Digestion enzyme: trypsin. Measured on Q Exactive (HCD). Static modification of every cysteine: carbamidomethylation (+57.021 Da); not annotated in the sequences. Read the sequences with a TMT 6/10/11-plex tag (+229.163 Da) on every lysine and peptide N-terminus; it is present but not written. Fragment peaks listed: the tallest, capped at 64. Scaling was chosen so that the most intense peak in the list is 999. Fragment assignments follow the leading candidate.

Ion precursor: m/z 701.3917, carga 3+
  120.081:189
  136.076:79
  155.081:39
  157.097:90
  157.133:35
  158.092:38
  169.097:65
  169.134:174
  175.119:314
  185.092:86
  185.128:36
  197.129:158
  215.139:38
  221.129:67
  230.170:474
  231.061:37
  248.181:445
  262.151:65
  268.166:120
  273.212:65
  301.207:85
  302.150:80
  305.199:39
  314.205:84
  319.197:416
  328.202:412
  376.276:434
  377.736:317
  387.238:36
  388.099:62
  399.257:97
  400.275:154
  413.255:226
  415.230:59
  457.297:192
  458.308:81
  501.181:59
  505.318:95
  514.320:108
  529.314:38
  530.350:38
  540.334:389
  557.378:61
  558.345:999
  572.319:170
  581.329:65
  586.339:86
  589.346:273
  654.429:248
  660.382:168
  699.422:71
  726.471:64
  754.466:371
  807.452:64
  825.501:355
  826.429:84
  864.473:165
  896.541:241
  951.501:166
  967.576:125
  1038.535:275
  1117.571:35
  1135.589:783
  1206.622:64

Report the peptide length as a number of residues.
A total of 20 residues.

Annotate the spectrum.
y1 175.119, y5 589.346, y6 660.382, y7 807.452, y8 864.473, y9 951.501, y10 1038.535, y11 1135.589, y12 1206.622, b1 301.207, b2 400.275, b3 457.297, b4 558.345, b6 754.466, b7 825.501, b8 896.541, b9 967.576, y1-NH3 158.092, y5-NH3 572.319, y11-H2O 1117.571, b4-H2O 540.334, a1 273.212, a4 530.350, a6 726.471, internal PG 155.081, internal VG 157.097, internal AP 169.097, internal PV-CO 169.134, internal PS 185.092, internal PV 197.129, internal PVA 268.166, internal PGF 302.150, F immonium 120.081, tag ion 230.170

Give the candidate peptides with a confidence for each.
AVGTPVAAAPSSGFAPGFLR (very high)

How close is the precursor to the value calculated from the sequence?
The theoretical m/z is 701.3914, which gives an error of +0.5 ppm.

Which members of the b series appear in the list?
b1, b2, b3, b4, b6, b7, b8 and b9.

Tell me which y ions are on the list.
y1, y5, y6, y7, y8, y9, y10, y11 and y12.

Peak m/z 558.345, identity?
What appears at m/z 558.345 is b4, namely the first 4 residues (AVGT), charge 1+.